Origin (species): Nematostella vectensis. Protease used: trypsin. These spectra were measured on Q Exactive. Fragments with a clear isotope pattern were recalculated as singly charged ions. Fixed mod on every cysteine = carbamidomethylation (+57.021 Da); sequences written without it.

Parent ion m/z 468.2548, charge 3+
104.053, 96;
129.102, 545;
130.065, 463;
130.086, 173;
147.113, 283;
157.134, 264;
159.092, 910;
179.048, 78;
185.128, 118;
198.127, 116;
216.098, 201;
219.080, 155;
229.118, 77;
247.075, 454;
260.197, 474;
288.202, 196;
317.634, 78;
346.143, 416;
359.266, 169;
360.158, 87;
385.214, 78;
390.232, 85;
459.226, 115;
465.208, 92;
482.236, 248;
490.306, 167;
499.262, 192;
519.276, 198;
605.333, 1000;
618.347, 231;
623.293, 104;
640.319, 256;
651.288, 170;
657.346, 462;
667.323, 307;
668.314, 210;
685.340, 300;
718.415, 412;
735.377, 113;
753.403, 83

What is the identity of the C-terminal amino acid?
Lysine, i.e. K.

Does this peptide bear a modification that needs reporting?
No reportable modification.

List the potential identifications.
KQQNWIDMVLK
Probability: 99%

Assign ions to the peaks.
y1 (147.113) | y2 (260.197) | y3 (359.266) | y4 (490.306) | y5 (605.333) | y6 (718.415) | b4 (499.262) | b5 (685.340) | y1-H2O (129.102) | y1-NH3 (130.086) | b4-NH3 (482.236) | b5-NH3 (668.314) | a5 (657.346) | int DM-CO (219.080) | int ID (229.118) | int DM (247.075) | int DMV (346.143) | int IDM (360.158) | int IDMV (459.226) | M immonium (104.053) | W immonium (159.092)